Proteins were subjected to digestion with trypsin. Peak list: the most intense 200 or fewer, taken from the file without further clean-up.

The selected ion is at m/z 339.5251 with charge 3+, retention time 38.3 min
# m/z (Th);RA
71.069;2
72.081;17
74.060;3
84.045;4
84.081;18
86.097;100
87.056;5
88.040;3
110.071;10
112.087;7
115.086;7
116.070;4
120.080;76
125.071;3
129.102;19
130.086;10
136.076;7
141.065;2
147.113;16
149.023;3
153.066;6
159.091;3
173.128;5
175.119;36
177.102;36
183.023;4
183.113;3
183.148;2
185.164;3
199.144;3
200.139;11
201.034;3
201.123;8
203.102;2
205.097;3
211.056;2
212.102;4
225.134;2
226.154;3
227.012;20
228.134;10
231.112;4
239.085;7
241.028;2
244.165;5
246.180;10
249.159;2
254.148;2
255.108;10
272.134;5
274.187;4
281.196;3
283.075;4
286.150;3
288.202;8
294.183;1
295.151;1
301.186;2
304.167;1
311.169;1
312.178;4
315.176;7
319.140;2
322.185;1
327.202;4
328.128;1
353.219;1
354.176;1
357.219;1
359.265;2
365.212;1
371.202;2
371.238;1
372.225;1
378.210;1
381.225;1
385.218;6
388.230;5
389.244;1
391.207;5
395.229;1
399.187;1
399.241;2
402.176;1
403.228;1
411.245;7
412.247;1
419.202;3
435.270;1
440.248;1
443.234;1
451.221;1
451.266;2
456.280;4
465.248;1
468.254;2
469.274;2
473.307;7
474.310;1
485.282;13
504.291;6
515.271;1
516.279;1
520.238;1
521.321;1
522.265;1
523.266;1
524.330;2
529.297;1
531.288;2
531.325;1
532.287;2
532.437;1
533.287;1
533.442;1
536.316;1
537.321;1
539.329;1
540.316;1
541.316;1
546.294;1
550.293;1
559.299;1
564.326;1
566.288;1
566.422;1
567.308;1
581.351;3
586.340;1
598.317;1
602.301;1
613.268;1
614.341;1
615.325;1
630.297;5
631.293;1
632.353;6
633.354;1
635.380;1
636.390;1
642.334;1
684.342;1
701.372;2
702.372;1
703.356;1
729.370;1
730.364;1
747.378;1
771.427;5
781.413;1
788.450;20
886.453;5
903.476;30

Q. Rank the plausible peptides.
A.
* LDRFPNVR (prob. 0.99)

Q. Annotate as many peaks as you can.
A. 72.081 = immonium V | 86.097 = immonium L/I | 87.056 = immonium N | 88.040 = immonium D | 112.087 = immonium R-NH3 | 120.080 = immonium F | 175.119 = y1 | 201.123 = a2 | 212.102 = int PN | 272.134 = int DR | 274.187 = y2 | 311.169 = int PNV | 315.176 = b5++ | 371.202 = y3-NH3 | 385.218 = b3 | 388.230 = y3 | 419.202 = int DRF | 443.234 = y7-H2O++ | 468.254 = y4-NH3 | 485.282 = y4 | 504.291 = a4 | 515.271 = int RFPN | 516.279 = int RFPN M+1 | 532.287 = b4 | 533.287 = b4 M+1 | 615.325 = y5-NH3 | 632.353 = y5 | 633.354 = y5 M+1 | 771.427 = y6-NH3 | 788.450 = y6 | 886.453 = y7-NH3 | 903.476 = y7

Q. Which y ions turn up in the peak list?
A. y1, y2, y3, y4, y5, y6 and y7.

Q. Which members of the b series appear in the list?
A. b3, b4 and b5.